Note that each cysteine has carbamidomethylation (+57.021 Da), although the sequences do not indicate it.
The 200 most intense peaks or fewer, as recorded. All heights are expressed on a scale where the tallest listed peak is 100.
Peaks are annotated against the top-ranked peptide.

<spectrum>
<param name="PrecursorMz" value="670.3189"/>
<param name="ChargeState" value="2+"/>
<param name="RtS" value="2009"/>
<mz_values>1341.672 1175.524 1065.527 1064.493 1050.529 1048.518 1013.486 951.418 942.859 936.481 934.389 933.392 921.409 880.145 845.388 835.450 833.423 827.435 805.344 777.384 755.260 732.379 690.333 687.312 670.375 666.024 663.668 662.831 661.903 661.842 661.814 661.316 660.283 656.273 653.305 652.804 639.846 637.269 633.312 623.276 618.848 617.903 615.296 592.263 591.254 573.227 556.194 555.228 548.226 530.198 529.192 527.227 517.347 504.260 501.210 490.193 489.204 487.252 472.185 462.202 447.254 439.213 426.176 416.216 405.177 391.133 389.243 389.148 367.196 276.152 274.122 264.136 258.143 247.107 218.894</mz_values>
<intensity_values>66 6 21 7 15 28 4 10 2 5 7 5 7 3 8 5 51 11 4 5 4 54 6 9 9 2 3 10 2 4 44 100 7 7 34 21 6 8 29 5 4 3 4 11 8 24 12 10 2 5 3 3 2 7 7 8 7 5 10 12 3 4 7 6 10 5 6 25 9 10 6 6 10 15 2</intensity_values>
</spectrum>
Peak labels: 661.316: precursor-18(2+); 732.379: y6; 833.423: y7; 661.814: precursor-18(2+)+i; 633.312: y5; 1048.518: y9; 389.148: b3-17; 276.152: y2; 258.143: y2-18; 951.418: b8; 591.254: b5-17; 490.193: b4-17; 504.260: y4; 934.389: b8-17; 1064.493: b9; 489.204: b4-18; 274.122: b2-18; 1175.524: b10-18; 416.216: internal NTTV; 264.136: a2; 389.243: y3; 933.392: b8-18; 615.296: y5-18
Peptide matches:
- QYNTTVEDLEK: very strong
Formula: C57H90N14O23 | Calculated monoisotopic mass: 1338.6303 Da | Intensity explained: 49% | Cleavages seen: 7 of 10 | Order not fixed by the main ion series: Q1-Y2, N3-T4, E10-K11

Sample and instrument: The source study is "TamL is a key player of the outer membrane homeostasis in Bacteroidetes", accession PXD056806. Biological source: Flavobacterium johnsoniae. Conditions of this sample: medium: CYE medium. The digest was prepared with trypsin. The spectra were recorded on timsTOF Pro.